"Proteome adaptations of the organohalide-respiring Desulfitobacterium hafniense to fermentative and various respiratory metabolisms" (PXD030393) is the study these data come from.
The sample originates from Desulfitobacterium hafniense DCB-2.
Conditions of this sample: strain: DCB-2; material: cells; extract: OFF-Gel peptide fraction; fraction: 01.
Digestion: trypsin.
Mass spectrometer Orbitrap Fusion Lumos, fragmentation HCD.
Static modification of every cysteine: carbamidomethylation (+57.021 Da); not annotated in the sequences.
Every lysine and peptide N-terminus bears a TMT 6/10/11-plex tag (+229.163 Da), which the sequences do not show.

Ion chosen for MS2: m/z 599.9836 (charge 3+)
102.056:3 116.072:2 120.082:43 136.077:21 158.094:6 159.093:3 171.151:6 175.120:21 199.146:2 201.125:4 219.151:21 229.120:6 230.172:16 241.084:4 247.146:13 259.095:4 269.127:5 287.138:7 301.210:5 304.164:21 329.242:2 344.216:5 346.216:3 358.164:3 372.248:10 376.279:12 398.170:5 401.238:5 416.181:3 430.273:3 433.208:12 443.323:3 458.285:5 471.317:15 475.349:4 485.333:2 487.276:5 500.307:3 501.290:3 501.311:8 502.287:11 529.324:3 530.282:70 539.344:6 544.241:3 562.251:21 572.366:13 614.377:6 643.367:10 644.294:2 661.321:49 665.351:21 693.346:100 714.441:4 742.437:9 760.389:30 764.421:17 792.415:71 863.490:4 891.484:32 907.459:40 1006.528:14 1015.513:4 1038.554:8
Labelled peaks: 175.120: y1 +R, 304.164: y2 +E, 433.208: y3 +E, 562.251: y4 +E, 661.321: y5 +V, 760.389: y6 +V, 907.459: y7 +F, 1006.528: y8 +V, 344.216: b1 +N, 401.238: b2 +G, 530.282: b3 +E, 693.346: b4 +Y, 792.415: b5 +V, 891.484: b6 +V, 1038.554: b7 +F, 158.094: y1-NH3, 287.138: y2-NH3, 416.181: y3-NH3, 544.241: y4-H2O, 644.294: y5-NH3, 502.287: a3, 665.351: a4, 764.421: a5, 863.490: a6, 171.151: int(VV-CO), 199.146: int(VV), 201.125: int(VE-CO), 219.151: int(VF-CO), 229.120: int(VE), 241.084: int(EE-H2O), 247.146: int(VF), 259.095: int(EE), 346.216: int(VVF), 358.164: int(VEE), 102.056: imm(E), 120.082: imm(F), 136.077: imm(Y), 230.172: whole tag
Assignment: NGEYVVFVVEEER
Assignment confidence: very high, 99%
PTMs: only the fixed ones | Error: +7.9 ppm | Matched intensity: 83% | Bond coverage: 12 of 12 | Neutral mass: 1796.929 Da | Order taken from the database: none